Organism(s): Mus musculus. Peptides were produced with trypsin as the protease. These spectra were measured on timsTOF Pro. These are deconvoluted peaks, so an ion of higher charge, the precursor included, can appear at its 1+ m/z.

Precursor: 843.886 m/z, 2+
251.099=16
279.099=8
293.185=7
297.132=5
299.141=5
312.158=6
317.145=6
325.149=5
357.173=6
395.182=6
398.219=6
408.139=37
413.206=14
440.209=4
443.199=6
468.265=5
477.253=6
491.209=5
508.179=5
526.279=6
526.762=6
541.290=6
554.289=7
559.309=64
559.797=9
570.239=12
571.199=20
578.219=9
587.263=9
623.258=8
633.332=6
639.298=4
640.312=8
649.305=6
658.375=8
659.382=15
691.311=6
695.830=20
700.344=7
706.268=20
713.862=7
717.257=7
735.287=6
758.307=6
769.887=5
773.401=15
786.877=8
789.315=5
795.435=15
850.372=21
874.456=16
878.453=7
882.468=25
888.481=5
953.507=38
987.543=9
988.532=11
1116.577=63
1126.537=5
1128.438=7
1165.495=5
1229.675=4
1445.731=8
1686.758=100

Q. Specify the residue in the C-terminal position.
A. Lysine [K].

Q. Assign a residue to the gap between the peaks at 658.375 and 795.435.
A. The residue mass of histidine (H) is 137.059, which matches the gap of 137.060.

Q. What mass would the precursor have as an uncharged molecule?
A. 1685.757 Da, the result of (m/z minus 1.00728) times 2.

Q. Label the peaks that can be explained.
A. y5 (559.309) | y6 +V (658.375) | y7 +H (795.435) | y7(2+) (398.219) | y8 +S (882.468) | y9 +A (953.507) | y9(2+) (477.253) | y10 +Y (1116.577) | y11(2+) +Y (640.312) | b2 +N[+0.9840]Y (279.099) | b3 +E (408.139) | b4 +Y (571.199) | y5-H2O (541.290) | y12-H2O(2+) (695.830) | a2 (251.099) | precursor (1686.758) | internal-VPES (413.206)

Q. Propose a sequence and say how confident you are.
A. N[+0.9840]YEYYASHVPESVK (fairly confident, 95%)

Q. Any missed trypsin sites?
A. There are none.

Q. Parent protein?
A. 3'(2'),5'-bisphosphate nucleotidase 1 (Bpnt1, Q9Z0S1), residues 290 to 303.

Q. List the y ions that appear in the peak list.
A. y5, y6, y7, y8, y9, y10 and y11.